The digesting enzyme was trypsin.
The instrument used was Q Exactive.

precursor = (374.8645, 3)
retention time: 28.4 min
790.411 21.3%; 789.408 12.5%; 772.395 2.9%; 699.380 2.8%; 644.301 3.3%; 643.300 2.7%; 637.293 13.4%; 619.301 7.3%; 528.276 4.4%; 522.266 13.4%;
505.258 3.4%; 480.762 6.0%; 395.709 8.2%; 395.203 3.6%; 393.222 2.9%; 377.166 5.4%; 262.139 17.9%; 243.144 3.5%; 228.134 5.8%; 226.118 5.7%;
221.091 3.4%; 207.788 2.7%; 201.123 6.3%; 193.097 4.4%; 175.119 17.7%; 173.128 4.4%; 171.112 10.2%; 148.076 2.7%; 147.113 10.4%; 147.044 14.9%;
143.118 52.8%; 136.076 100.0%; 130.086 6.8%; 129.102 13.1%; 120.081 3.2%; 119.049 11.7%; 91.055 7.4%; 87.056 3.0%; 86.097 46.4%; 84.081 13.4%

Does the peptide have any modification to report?
No, nothing to report.

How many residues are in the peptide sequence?
10 amino acid residues.

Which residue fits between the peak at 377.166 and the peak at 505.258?
The gap amounts to 128.092; the matching residue is lysine (K) at residue mass 128.095.

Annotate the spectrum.
immonium K-NH3 (84.081), immonium L/I (86.097), immonium N (87.056), y1-H2O (129.102), y1-NH3 (130.086), immonium Y (136.076), internal GI-CO (143.118), y1 (147.113), internal GI (171.112), a2 (193.097), b2 (221.091), internal LN (228.134), internal NK (243.144), y2 (262.139), y3 (377.166), y7(2+) (395.203), y4 (505.258), y5 (619.301), y7 (789.408)

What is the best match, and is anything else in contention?
YGIGLNKDDK
Conf.: confident
Alternative assignments: none in contention

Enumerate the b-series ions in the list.
b2.

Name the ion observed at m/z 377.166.
The m/z 377.166 peak is y3, meaning the last 3 residues (DDK), charge 1+.

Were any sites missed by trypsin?
No cut occurred after K7, so the count is 1.